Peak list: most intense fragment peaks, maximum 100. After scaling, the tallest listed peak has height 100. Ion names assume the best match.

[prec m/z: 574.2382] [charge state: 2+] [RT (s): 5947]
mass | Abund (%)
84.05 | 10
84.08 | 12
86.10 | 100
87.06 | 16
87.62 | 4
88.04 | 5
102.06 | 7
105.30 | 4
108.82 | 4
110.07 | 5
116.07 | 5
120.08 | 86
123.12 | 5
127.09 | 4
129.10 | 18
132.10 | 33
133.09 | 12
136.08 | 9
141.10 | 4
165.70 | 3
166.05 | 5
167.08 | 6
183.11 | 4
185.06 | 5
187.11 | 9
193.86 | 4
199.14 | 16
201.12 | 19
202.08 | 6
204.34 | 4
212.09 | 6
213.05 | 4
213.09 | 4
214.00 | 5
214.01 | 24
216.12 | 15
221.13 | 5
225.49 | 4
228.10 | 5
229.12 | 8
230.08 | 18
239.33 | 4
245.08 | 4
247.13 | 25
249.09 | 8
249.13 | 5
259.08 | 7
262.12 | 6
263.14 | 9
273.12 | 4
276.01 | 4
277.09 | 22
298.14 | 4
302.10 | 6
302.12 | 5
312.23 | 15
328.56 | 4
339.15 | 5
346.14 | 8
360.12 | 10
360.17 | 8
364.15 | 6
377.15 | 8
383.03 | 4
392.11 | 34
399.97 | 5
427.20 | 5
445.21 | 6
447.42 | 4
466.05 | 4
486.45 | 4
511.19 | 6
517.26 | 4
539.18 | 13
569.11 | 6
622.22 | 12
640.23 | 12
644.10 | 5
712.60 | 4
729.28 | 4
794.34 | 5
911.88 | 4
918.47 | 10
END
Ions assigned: y1 at 132.10, y2 at 247.13, b2 at 277.09, b3 at 392.11, b4 at 539.18, b5 at 640.23, y2-H2O at 229.12, b2-CH4SO at 213.09, b2-H2O at 259.08, b5-H2O at 622.22, a2 at 249.09, a4 at 511.19, internal ND-CO at 202.08, internal FT-CO at 221.13, internal ND at 230.08, internal ED at 245.08, internal FT at 249.13, internal FN at 262.12, internal DFT-H2O at 346.14, internal DFT at 364.15, internal FND at 377.15, E-H2O immonium at 84.05, L/I immonium at 86.10, N immonium at 87.06, D immonium at 88.04, E immonium at 102.06, F immonium at 120.08
Sequence: M[Oxidation]EDFTFNDL (confidence 99%)
Mods: oxidation on M1
Formula: C50H70N10O19S
Monoisotopic mass: 1146.4539 Da
Bonds covered: 6 of 8
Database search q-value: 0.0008
Taxon: Homo sapiens

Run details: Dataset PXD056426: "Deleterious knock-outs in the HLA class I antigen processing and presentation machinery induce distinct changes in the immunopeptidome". The sample originates from Homo sapiens. Sample conditions: strain: HAP1; material: cultured cells; extract: HLA class I immunopeptides (W6/32 immunoprecipitation). The spectra come from peptides that were not subjected to protease digestion. Fragment spectra were generated by HCD and measured on Q Exactive HF.